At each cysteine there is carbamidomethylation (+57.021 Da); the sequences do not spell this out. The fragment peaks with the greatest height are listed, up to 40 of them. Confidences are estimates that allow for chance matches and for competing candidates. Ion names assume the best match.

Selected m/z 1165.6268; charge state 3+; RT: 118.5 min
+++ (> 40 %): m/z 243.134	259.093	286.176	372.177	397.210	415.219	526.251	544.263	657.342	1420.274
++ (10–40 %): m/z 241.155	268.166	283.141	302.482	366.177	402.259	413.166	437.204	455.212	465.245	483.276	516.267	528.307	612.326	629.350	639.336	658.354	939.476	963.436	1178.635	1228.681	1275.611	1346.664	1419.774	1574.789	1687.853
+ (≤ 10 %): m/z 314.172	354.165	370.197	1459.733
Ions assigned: b5 = 544.263, internal LEE = 372.177, b5-18 = 526.251, y29(2+) M+1 = 1420.274, internal LE = 243.134, b6 = 657.342, b3 = 286.176, b4 = 415.219, b4-18 = 397.210, internal EE = 259.093, b6-18 = 639.336, y29(2+) = 1419.774, internal PNA = 283.141, a5 = 516.267, y12-18(2+) = 629.350, y24(2+) = 1178.635, b3-18 = 268.166, b9 = 939.476, y3 = 402.259, internal LEE-18 = 354.165, internal ALE = 314.172
Proposed peptide: TALEELPNATVGAGTPVVEALVSTGLVSSLSEARR
Reliability: 0.60
Also possible: anything else (0.40)
Precursor neutral mass: 3493.859 Da
Probably mixed in: SEVGSLALDLAGGVVGETLSDDAR/2 at m/z 1166.09, with y9 = 963.436, y13 = 1275.611, y14 = 1346.664, y15 = 1459.733, y17 = 1687.853

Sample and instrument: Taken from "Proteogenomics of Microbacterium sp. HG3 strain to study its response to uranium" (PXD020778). The biological material was derived from Microbacterium sp. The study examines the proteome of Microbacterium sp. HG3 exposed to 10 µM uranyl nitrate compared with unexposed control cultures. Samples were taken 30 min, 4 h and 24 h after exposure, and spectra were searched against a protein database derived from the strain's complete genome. Sample conditions: strain: HG3. Cleaved with trypsin. Acquisition was done on Q Exactive HF.